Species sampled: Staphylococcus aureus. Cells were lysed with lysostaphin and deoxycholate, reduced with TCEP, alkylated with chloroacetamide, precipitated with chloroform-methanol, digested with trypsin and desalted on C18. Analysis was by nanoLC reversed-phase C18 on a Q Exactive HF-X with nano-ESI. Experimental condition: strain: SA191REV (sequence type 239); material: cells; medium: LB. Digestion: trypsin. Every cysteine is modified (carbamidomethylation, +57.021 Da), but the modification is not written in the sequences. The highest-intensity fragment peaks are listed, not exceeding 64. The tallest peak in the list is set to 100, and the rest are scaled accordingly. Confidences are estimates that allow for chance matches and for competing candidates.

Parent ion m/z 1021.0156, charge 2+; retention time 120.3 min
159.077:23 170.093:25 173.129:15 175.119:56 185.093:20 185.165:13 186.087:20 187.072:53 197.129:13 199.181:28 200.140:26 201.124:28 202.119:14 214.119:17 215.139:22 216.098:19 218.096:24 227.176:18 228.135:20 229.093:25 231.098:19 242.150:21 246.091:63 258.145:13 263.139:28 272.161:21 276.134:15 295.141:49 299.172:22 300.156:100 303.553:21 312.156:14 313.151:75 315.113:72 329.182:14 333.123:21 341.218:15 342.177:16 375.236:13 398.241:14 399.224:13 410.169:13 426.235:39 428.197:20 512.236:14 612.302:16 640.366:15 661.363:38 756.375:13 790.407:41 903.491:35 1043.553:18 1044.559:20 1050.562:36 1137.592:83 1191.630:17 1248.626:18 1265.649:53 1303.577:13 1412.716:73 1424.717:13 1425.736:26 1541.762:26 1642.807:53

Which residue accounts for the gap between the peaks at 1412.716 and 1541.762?
The residue mass of glutamate (E) is 129.043, which matches the gap of 129.046.

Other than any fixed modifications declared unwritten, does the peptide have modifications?
None to report.

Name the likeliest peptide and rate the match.
DALVTEFQSFLENTATVR
Assignment confidence: secure, 99%

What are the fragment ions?
  159.077 a2
  173.129 int. VT-CO
  175.119 y1
  187.072 b2
  201.124 int. VT
  216.098 int. QS
  231.098 int. TE
  272.161 a3
  276.134 int. FQ
  300.156 b3
  375.236 y3
  399.224 b4
  661.363 y6
  790.407 y7
  903.491 y8
  1050.562 y9
  1137.592 y10
  1248.626 y11-NH3
  1265.649 y11
  1412.716 y12
  1541.762 y13
  1642.807 y14

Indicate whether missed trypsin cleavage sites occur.
There are none.

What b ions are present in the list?
b2, b3 and b4.

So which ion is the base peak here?
You are looking at b3 at m/z 300.156, which corresponds to the first 3 residues (DAL), charge 1+.

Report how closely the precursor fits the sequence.
Computed m/z 1021.0155, giving +0.1 ppm error.